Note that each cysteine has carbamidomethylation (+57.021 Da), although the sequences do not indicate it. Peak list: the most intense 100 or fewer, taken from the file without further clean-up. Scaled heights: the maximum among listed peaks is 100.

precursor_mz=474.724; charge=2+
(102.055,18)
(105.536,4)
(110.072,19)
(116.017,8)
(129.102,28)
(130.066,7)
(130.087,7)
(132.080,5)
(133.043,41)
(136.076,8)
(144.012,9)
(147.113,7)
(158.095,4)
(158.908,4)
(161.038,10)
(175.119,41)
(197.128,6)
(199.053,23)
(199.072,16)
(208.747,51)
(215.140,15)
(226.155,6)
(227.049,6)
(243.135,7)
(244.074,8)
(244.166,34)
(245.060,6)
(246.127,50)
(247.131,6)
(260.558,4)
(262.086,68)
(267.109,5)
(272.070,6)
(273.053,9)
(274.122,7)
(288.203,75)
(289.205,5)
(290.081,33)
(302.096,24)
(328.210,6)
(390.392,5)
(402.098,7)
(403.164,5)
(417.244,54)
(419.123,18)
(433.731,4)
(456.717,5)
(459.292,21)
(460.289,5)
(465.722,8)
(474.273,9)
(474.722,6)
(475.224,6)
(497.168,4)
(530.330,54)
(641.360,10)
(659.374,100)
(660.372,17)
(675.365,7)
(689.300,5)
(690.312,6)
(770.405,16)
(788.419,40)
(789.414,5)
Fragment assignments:
y1+	175.119
y2+	288.203
y3+	417.244
y4+	530.330
y5+	659.374
y6+	788.419
b2+	290.081
b3+	419.123
y1-NH3+	158.095
y5-H2O+	641.360
y6-H2O+	770.405
b2-H2O+	272.070
a1+	133.043
a2+	262.086
prec-H2O++	465.722
prec++	474.722
EL-CO internal	215.140
EL internal	243.135
imm. E	102.055
y2+ M+1	289.205
prec++ M+1	475.224
y5+ M+1	660.372
Proposed peptide: CEELEIR
Estimated probability: 99%
PTMs: only the fixed ones
Formula: C38H65N11O15S
Calculated mass: 947.4382 Da
Bond coverage: 6 of 6
Precursor neutral mass: 947.433 Da

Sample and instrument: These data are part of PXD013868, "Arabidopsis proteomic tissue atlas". The analysed material came from Arabidopsis thaliana. Cleaved with trypsin. The measurements used Q Exactive HF as the mass spectrometer and HCD for fragmentation.